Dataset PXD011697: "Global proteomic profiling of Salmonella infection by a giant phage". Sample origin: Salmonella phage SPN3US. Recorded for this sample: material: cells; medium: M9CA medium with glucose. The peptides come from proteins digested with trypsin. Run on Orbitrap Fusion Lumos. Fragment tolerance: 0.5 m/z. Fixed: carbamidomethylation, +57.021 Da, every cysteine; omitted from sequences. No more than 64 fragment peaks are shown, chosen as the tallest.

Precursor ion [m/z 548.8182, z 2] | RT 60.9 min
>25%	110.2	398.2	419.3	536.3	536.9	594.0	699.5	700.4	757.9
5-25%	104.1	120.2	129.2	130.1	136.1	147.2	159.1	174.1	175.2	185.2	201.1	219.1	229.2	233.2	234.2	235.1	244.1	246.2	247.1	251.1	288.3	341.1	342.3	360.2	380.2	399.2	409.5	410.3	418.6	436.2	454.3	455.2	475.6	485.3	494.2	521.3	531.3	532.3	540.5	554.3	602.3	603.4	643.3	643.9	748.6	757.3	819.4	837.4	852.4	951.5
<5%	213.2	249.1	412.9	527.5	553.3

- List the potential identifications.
  FLHPGWLVK - confident, 98%

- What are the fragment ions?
  y6 (699.5); immonium H (110.2); b3 (398.2); y1 (147.2); a2 (233.2); y1-NH3 (130.1); y1-H2O (129.2); y2 (246.2); b3-H2O (380.2); y2-NH3 (229.2); y5 (602.3); immonium W (159.1); y7-NH3 (819.4); y4-H2O (527.5)

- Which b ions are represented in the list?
  b3.